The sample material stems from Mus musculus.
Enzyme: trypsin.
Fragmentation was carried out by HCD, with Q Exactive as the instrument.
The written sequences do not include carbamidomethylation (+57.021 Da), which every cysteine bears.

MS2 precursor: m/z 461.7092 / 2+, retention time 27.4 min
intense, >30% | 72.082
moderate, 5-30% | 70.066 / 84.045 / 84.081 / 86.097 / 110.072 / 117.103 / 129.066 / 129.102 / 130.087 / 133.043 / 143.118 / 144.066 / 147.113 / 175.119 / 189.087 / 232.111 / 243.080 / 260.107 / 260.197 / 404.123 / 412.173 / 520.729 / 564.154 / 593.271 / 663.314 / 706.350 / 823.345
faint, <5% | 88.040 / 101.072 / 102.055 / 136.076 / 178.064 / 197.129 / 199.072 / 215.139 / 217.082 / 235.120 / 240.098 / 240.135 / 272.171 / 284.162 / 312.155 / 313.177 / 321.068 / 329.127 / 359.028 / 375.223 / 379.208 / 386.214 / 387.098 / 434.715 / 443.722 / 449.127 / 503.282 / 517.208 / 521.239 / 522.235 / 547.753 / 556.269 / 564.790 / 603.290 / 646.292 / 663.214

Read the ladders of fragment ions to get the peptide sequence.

The 2+ precursor ion, m/z 461.7092, has neutral mass 921.404 Da.

y series, read from the C-terminus, beginning at water plus a proton (19.018):
y1 147.113: +128.095 = K
y2 260.197: +113.084 = L/I
y3 375.223: +115.026 = D
y4 503.282: +128.059 = Q
y5 663.314: +160.032 = C(+57.02)
y6 823.345: +160.031 = C(+57.02)
From the final y ion to the full peptide (MH+): 99.07 = V

Peptide match VCCQDIK; calc. mass 921.405 Da. These steps cannot tell L from I.

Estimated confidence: high
Peak labels: {"imm V": 72.082, "imm Q-NH3": 84.045, "imm K-NH3": 84.081, "imm L/I": 86.097, "imm D": 88.040, "imm Q": 101.072, "y1-H2O": 129.102, "y1-NH3": 130.087, "imm C(cam)": 133.043, "y1": 147.113, "a2": 232.111, "b2": 260.107, "y2": 260.197, "int(CC)": 321.068, "y3": 375.223, "int(CQD)": 404.123, "y6 2+": 412.173, "int(CCQ)": 449.127, "y4": 503.282, "int(CQDI)": 517.208, "int(CCQD)": 564.154, "y5-NH3": 646.292, "y5": 663.314, "y6": 823.345}